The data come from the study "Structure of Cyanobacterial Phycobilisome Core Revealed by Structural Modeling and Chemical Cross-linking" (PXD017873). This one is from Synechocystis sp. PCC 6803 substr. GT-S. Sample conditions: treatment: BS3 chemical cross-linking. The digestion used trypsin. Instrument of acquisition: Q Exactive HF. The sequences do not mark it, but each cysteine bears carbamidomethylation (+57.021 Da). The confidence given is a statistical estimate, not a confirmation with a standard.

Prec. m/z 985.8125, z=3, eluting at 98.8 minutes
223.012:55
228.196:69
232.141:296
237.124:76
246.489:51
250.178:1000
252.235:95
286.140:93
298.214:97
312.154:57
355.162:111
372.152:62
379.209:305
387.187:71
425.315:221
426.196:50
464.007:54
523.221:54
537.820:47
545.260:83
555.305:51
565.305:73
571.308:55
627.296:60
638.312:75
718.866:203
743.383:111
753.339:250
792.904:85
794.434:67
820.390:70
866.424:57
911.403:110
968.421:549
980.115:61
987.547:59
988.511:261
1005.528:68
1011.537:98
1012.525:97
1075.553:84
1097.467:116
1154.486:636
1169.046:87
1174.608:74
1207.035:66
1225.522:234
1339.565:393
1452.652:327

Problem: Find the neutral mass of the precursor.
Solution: Neutral mass = 3 × (m/z − 1.00728) = 2954.416 Da.

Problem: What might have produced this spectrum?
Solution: VDATSAFGAIAAVETVINAGEGSADCVFGR
Est. probability: 0.99

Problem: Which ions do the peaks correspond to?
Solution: y2+ = 232.141 | b3+ = 286.140 | internal NAGE = 372.152 | y3+ = 379.209 | b4+ = 387.187 | b6+ = 545.260 | y5+ = 638.312 | y6+ = 753.339 | b9+ = 820.390 | y8+ = 911.403 | y9+ = 968.421 | b12+ = 1075.553 | y10+ = 1097.467 | y11+ = 1154.486 | b13+ = 1174.608 | y12+ = 1225.522 | y13+ = 1339.565 | y14+ = 1452.652

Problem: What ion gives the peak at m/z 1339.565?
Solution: Assignment for m/z 1339.565: y13+, i.e. the last 13 residues (NAGEGSADCVFGR), charge 1+.

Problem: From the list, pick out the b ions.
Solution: b3, b4, b6, b9, b12 and b13.

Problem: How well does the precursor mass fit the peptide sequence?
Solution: The m/z should be 985.8099 in theory, so the error is +2.6 ppm.

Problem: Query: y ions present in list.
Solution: y2, y3, y5, y6, y8, y9, y10, y11, y12, y13 and y14.